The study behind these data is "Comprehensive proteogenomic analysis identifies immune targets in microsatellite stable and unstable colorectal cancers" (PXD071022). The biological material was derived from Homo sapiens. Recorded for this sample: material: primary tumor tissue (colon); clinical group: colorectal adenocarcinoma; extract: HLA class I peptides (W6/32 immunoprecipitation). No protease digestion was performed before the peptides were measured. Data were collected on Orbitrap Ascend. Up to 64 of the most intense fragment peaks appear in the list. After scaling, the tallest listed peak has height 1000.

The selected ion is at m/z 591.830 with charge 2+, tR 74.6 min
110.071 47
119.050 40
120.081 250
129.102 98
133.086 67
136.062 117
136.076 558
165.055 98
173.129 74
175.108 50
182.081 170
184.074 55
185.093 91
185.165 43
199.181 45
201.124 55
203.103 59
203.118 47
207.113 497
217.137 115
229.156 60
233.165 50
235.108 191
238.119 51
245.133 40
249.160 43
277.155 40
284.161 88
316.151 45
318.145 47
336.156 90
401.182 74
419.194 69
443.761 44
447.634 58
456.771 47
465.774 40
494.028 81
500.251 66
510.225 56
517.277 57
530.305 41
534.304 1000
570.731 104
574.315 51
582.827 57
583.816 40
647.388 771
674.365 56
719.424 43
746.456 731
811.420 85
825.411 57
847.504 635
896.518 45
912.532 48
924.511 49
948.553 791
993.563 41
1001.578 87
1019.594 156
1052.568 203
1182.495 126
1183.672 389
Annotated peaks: 182.081: y1 +Y | 534.304: y4 +PRV | 647.388: y5 +I | 746.456: y6 +V | 847.504: y7 +T | 948.553: y8 +T | 1019.594: y9 +A | 235.108: b2 +YA | 336.156: b3 +T | 1001.578: b9 | 517.277: y4-NH3 | 465.774: y8-H2O(2+) | 318.145: b3-H2O | 419.194: b4-H2O | 207.113: a2 | 582.827: precursor-H2O(2+) | 173.129: internal-TV-CO | 175.108: internal-TT-CO | 185.093: internal-TT-H2O | 201.124: internal-TV | 203.103: internal-TT | 136.076: Imm-Y
Best match: YATTVIPRVY
P(correct): 99%
Theoretical neutral mass: 1181.6445 Da; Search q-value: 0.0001; Observed mass: 1181.645 Da